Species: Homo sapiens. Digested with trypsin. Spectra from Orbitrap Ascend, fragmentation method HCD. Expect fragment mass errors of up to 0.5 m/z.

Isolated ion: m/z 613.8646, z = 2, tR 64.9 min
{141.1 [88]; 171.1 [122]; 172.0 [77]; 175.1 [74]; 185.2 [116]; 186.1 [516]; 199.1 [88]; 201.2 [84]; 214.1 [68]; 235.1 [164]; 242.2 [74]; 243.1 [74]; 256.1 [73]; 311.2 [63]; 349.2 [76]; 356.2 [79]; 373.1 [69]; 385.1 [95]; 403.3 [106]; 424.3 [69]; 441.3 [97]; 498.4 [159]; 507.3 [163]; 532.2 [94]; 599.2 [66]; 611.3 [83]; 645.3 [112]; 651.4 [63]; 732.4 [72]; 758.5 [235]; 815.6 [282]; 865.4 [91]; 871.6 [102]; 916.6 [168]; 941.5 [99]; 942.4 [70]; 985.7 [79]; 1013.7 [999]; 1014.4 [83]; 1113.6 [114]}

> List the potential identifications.
LGANILLETFK[Label:13C(6)15N(2)] (0.99)

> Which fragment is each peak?
403.3	y3
532.2	y4
645.3	y5
758.5	y6
871.6	y7
985.7	y8
1113.6	y10
171.1	b2
242.2	b3
356.2	b4
214.1	a3
441.3	a5